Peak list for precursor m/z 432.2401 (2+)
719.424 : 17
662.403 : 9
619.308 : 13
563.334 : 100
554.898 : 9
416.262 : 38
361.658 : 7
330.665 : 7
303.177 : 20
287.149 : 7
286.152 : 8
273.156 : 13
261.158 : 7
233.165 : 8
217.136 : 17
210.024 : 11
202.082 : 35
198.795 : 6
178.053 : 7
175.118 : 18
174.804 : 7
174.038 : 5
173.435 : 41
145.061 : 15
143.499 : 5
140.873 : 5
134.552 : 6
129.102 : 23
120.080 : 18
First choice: SGGVFIAGR
Conf.: confident
Chemical formula: C38H62N12O11 | Calculated monoisotopic mass: 862.4661 Da | Precursor error: -0.5 ppm | Intensity explained: 61% | Backbone bonds with an ion: 6 of 8 | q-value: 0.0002 | Precursor neutral mass: 862.466 Da
Identified fragments: Imm-F = 120.080; b2 = 145.061; y1 = 175.118; b3 = 202.082; internal FI-CO = 233.165; internal FI = 261.158; y3-NH3 = 286.152; y3 = 303.177; y4 = 416.262; y5 = 563.334; y6 = 662.403; y7 = 719.424

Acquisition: Species of origin: Mus musculus. Sample details: material: testis lysate; treatment: SLX/SLXL1 antibody immunoprecipitation. Proteins were digested with trypsin. Spectra were acquired by HCD fragmentation.